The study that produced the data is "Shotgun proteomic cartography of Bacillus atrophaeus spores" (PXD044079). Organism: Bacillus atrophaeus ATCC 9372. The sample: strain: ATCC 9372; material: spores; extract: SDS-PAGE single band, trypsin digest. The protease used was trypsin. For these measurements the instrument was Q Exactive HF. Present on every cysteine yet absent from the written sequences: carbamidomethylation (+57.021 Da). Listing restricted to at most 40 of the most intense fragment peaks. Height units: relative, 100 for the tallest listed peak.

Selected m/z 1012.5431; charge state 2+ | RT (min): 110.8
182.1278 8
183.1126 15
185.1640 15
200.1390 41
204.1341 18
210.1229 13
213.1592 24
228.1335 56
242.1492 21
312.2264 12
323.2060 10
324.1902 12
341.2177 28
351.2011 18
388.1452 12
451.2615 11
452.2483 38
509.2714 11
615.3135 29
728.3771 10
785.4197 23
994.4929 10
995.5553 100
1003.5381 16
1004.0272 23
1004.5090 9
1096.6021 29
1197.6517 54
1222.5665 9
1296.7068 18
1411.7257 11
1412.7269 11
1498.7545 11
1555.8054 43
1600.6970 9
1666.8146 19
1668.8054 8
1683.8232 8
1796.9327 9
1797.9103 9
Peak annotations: y2 +GK at 204.1341, y3 +F at 351.2011, y4 +T at 452.2483, y5 +Y at 615.3135, y7 +GL at 785.4197, y9 +PL at 995.5553, y10 +T at 1096.6021, y11 +T at 1197.6517, y12 +V at 1296.7068, y13 +D at 1411.7257, y14 +S at 1498.7545, y15 +G at 1555.8054, y17 +IQ at 1796.9327, b2 +QV at 228.1335, b3 +I at 341.2177, y16-NH3 at 1666.8146, b2-H2O at 210.1229, b3-H2O at 323.2060, b3-NH3 at 324.1902, b4-H2O at 451.2615, b5-NH3 at 509.2714, a2 at 200.1390, precursor-H2O^2 at 1003.5381, precursor-NH3^2 at 1004.0272, internal VI-CO at 185.1640, internal VI at 213.1592, internal IQ at 242.1492, internal QGSD at 388.1452, y13+i at 1412.7269
Peptide matches:
1) QVIQGSDVTTPLGLYTFGK (99%)
PTMs: none | Formula: C92H146N22O29 | Precursor error: +4.5 ppm | Matched intensity: 87% | Backbone bonds with an ion: 14 of 18 | Protein match: Transporter involved in surfactin self-resistance (BATR1942_00890, A0ABM5LTE9) | Precursor neutral mass: 2023.072 Da